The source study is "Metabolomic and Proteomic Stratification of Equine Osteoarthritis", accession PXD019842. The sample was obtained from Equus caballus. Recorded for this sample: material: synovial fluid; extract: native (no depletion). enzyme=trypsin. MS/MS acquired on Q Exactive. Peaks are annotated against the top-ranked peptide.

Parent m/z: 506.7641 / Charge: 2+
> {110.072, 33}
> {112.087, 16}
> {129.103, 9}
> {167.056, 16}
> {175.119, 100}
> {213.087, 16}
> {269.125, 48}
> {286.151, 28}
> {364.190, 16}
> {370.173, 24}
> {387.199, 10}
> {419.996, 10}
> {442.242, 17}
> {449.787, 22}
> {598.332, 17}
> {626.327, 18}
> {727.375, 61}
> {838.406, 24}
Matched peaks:
175.119	y1 +R
626.327	y5
727.375	y6 +T
364.190	y6 2+
286.151	b2 +RE
387.199	b3 +T
838.406	b7
269.125	b2-NH3
370.173	b3-NH3
112.087	immonium R-NH3
Match: RETPAPE(cam)R, probability 35%
Neutral mass: 1011.514 Da